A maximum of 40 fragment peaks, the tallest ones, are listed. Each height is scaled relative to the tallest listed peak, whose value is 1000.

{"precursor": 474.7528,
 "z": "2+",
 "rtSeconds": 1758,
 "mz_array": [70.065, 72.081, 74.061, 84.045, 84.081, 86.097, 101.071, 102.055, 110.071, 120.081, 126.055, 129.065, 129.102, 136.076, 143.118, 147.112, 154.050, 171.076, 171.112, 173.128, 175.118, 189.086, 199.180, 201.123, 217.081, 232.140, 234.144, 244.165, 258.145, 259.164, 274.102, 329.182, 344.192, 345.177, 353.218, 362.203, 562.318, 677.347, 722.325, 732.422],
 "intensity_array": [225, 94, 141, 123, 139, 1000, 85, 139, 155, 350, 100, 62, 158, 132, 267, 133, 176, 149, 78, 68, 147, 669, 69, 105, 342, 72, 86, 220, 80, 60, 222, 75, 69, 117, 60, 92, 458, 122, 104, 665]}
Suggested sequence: SEGLSLQSK, very high
Mods: none
Monoisotopic mass: 947.4924 Da
Precursor error: -1.4 ppm
Explained intensity: 68%
Backbone bonds with an ion: 6 of 8
Species: Schistosoma mansoni
Peak annotations:
ion	m/z
imm. L/I	86.10
a2	189.09
y7	732.42
y5	562.32
b2	217.08
GL-CO internal	143.12
b3	274.10
y1-H2O	129.10
imm. K-NH3	84.08
imm. E	102.06
y1	147.11
imm. E-H2O	84.05
y3-NH3	345.18
LS internal	201.12
y3	362.20
y2	234.14
imm. Q	101.07
GLS internal	258.15
GL internal	171.11
SLQ internal	329.18
y3-H2O	344.19
LS-CO internal	173.13

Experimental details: Derived from Schistosoma mansoni. Sample conditions: material: esophageal fragment of adult worm; time: adult, 45 days after mouse infection. Proteolytic enzyme: trypsin. Recorded on Q Exactive HF.